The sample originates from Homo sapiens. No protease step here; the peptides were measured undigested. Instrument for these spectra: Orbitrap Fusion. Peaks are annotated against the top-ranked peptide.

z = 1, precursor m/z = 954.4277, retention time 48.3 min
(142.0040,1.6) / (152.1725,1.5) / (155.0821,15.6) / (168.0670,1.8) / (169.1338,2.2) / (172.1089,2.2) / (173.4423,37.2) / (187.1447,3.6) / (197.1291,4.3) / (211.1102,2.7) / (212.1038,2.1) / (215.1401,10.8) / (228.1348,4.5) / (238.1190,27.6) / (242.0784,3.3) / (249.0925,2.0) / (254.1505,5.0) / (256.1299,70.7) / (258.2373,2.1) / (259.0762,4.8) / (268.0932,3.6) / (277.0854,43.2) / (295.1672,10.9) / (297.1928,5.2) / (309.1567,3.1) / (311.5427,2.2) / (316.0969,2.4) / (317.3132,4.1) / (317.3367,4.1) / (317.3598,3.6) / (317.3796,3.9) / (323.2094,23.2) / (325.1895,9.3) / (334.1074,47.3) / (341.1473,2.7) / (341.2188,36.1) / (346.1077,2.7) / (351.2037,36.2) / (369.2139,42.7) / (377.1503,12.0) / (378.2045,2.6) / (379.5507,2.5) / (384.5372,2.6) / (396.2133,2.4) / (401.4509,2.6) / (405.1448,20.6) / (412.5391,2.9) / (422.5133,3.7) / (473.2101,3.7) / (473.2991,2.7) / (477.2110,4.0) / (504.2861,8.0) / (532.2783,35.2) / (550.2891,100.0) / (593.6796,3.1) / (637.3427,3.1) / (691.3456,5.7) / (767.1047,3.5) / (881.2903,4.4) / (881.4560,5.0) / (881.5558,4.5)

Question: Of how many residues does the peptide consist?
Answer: It contains 9 residues.

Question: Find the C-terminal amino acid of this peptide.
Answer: That is tyrosine (Y).

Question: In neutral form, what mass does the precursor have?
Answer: Neutral mass = 1 × (m/z − 1.00728) = 953.420 Da.

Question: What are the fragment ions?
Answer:
295.1672  y2
396.2133  y3
550.2891  y5
277.0854  b2
334.1074  b3
405.1448  b4
378.2045  y3-18
532.2783  y5-18
341.1473  b4-64
249.0925  a2
377.1503  a4
238.1190  internal PGT-18
256.1299  internal PGT
369.2139  internal PGTL

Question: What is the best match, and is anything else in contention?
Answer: M[Oxidation]EGAPGTLY [0.99]